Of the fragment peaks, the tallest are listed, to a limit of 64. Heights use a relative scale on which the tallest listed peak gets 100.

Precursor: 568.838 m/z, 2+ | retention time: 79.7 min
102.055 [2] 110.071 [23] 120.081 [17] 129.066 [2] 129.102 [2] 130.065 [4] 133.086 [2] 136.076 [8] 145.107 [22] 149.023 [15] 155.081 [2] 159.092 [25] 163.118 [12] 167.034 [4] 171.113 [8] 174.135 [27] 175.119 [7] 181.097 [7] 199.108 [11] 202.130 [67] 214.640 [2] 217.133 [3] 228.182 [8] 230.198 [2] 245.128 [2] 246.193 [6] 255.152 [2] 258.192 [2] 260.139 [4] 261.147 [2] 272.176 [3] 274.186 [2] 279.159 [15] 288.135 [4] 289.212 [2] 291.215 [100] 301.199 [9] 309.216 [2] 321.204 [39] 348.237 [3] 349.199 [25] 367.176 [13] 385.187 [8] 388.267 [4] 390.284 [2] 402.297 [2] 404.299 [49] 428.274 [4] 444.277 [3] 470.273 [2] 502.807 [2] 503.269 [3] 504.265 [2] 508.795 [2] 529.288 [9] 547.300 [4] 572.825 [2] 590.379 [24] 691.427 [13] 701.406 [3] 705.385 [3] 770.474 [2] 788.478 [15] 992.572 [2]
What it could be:
1) (+144.10)-GFPTWLK(+144.10)	0.98
Modifications: an iTRAQ 4-plex tag on the N-terminus and an iTRAQ 4-plex tag on K7
Cleavages seen: 6 of 6
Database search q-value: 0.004
Protein match: Ezrin (EZR, P15311)
Residues: 54-60
Taxon: Homo sapiens
Observed mass: 1135.661 Da
Residues whose order the peaks leave open: none
Ions assigned: immonium F (120.08), immonium W (159.09), internal-PT-CO (171.11), a1 (174.14), internal-PT-H2O (181.10), internal-PT (199.11), b1 (202.13), internal-FP-CO (217.13), internal-FP (245.13), internal-TW-CO (260.14), y1-NH3 (274.19), internal-TW (288.14), y1 (291.22), a2 (321.20), b2 (349.20), internal-PTW-H2O (367.18), internal-PTW (385.19), y2 (404.30), b4-H2O (529.29), b4 (547.30), y3 (590.38), y4 (691.43), y5-H2O (770.47), y5 (788.48)

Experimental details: The specimen is from Homo sapiens. iTRAQ 4-plex labelled peptides from HCT116 clones, SCX fractionation, reversed-phase LC-MS/MS on LTQ Orbitrap Velos with HCD (and CID) fragmentation. Experimental condition: strain: HCT116; material: cells; health: colorectal cancer; itraq mix: metastatic clone (116, 117) vs non-metastatic parent clone (114, 115). Proteins were subjected to digestion with trypsin. Run on LTQ Orbitrap Velos.